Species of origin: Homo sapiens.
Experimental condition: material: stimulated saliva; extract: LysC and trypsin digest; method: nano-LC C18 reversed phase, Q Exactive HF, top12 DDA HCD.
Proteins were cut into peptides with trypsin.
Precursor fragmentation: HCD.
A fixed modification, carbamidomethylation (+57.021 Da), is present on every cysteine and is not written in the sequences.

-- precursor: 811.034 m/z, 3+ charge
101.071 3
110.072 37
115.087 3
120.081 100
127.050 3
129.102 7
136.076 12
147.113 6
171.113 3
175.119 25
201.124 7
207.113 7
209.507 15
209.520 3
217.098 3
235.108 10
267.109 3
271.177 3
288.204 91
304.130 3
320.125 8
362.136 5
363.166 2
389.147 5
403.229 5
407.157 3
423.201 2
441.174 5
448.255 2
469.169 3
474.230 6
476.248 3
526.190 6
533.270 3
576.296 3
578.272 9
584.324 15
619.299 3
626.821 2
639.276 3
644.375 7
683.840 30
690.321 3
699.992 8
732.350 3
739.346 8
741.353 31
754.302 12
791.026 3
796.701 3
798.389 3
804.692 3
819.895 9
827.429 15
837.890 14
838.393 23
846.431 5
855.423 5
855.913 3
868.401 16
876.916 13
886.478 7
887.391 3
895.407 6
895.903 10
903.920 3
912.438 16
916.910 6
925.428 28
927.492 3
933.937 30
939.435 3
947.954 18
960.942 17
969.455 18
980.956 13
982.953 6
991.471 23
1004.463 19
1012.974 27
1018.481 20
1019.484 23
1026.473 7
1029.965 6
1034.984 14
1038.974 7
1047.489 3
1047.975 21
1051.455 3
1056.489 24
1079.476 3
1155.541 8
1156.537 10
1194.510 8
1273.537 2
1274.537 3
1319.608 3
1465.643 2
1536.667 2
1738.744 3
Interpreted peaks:
y1 +R: 175.119
y2 +L: 288.204
y3 +D: 403.229
y5 +SE: 619.299
y9++: 576.296
y10++ +T: 626.821
y11++ +N: 683.840
y12++ +D: 741.353
y13++ +R[+0.9840]: 819.895
y14++ +N: 876.916
y15++ +N: 933.937
y16++ +A: 969.455
y17++ +S: 1012.974
y18++ +S: 1056.489
b3 +GDF: 320.125
b4 +S: 407.157
y2-NH3: 271.177
y12-H2O++: 732.350
y14-NH3++: 868.401
y15-NH3++: 925.428
y16-NH3++: 960.942
y17-NH3++: 1004.463
y18-H2O++: 1047.489
y18-NH3++: 1047.975
b4-H2O: 389.147
internal-FS-CO: 207.113
internal-FS-H2O: 217.098
internal-FS: 235.108
imm F: 120.081
imm Y: 136.076
Putative peptide: GDFSSANNR[+0.9840]DNTYNRVSEDLR
Confidence in the match: about even, 55%
Next best: GDFSSANN[+0.9840]RDNTYNRVSEDLR, about even, 40%
The fragments leave the site open.
Precursor neutral mass: 2430.080 Da